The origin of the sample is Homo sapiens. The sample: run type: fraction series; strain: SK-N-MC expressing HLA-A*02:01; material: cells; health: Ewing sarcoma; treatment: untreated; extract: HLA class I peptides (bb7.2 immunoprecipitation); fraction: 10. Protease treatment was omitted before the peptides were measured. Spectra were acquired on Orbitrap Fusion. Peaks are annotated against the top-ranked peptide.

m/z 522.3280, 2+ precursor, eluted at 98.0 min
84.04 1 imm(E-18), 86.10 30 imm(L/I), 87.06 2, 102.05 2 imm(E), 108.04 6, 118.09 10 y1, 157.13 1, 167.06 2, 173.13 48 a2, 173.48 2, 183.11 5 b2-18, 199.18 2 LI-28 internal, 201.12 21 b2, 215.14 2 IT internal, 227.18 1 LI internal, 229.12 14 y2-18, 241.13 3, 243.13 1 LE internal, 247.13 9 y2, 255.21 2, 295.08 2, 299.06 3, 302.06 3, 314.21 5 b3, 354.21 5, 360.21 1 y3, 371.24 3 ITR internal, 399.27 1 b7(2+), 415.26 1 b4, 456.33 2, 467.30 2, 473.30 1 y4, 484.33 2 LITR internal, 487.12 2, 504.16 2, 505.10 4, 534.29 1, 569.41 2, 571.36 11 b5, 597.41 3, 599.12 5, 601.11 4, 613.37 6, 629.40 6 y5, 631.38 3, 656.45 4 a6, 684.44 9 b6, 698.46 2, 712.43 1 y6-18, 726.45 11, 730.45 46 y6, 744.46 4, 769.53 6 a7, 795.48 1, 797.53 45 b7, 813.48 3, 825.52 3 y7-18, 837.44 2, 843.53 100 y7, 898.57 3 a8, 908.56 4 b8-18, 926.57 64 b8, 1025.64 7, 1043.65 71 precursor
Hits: {"SLITRLLEV": "99%"}
Mods: none | Formula: C47H86N12O14 | Theoretical neutral mass: 1042.6386 Da | Mass error: +2.7 ppm | Intensity explained: 84% | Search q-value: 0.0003